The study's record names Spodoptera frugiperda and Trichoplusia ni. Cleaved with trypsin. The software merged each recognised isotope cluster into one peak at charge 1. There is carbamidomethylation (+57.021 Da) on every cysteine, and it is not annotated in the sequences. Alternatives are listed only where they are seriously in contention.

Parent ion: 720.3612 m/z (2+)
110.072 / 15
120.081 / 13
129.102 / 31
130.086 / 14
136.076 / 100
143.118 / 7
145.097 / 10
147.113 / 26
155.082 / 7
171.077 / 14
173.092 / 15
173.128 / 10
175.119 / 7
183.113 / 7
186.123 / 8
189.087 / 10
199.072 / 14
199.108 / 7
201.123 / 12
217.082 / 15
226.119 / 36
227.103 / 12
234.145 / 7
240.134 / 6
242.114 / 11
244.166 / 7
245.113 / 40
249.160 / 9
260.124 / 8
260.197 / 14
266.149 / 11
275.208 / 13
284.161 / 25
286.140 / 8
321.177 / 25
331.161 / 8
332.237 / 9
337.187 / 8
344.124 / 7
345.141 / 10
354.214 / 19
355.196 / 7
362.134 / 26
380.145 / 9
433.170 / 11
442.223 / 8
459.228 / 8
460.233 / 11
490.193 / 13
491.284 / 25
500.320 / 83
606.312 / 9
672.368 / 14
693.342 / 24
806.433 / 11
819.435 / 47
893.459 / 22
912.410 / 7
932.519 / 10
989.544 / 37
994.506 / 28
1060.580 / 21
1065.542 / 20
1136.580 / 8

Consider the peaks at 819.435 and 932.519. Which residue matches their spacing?
A difference of 113.084 is observed; it matches leucine or isoleucine (L/I), residue mass 113.084.

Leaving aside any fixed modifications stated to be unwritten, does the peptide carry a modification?
No, none.

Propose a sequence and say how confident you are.
ESYAGIFGDPQKK
Confidence: very strong
Could also be: none close

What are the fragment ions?
136.076 -> imm(Y) | 500.320 -> y4 | 819.435 -> y7 | 989.544 -> y9 | 226.119 -> internal PQ | 129.102 -> y1-H2O | 147.113 -> y1 | 362.134 -> b3-H2O | 1060.580 -> y10 | 354.214 -> internal PQK | 217.082 -> b2 | 130.086 -> y1-NH3 | 199.072 -> b2-H2O | 672.368 -> y6 | 490.193 -> b5-H2O | 120.081 -> imm(F) | 275.208 -> y2 | 433.170 -> b4-H2O | 189.087 -> a2 | 932.519 -> y8 | 380.145 -> b3

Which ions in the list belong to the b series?
b2 and b3.